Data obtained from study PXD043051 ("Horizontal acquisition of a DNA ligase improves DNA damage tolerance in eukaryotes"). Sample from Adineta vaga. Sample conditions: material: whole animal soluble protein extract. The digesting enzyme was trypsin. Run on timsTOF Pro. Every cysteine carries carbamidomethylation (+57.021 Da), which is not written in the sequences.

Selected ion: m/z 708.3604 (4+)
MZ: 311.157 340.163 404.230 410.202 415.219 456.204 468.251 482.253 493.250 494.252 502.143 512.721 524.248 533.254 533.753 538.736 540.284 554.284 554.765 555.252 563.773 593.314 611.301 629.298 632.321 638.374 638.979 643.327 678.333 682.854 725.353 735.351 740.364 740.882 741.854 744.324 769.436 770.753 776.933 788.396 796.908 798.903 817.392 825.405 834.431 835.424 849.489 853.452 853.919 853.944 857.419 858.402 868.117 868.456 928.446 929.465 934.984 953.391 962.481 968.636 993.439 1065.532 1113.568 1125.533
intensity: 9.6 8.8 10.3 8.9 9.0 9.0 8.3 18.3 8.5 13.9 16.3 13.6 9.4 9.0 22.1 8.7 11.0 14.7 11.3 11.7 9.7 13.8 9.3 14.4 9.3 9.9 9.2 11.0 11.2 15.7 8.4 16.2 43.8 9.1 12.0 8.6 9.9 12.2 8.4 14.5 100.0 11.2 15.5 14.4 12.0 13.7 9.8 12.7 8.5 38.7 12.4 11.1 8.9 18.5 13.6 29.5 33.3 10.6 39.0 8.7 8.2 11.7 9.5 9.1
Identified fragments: y5 = 629.298, y6 +D = 744.324, y7 +L = 857.419, y8 +A = 928.446, y9++ +H = 533.254, y12++ +SVI = 682.854, y13++ +D = 740.364, y14++ +L = 796.908, y15++ +I = 853.452, y16++ +Y = 934.984, y23+++ = 868.117, b6 = 678.333, b7 +G = 735.351, b8 +V = 834.431, b9 +Q = 962.481, b10 +Y = 1125.533, y5-H2O = 611.301, y9-H2O++ = 524.248, y14-NH3++ = 788.396, b8-NH3 = 817.392, b10-NH3++ = 554.765, b13-NH3++ = 725.353, internal QNP = 340.163, internal LDSV = 415.219, internal NIQH = 493.250, y23+++ 13C = 868.456
Top hit: NNIQHAGVQYILDSVIHALDQNPDR
Reliability: 99%
PTMs: none
Elemental formula: C122H192N38O40
Monoisotopic mass: 2829.4158 Da
Precursor error: -1.2 ppm
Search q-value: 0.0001
Order not shown by the fragments: I3-A6, S14-I16, Q21-R25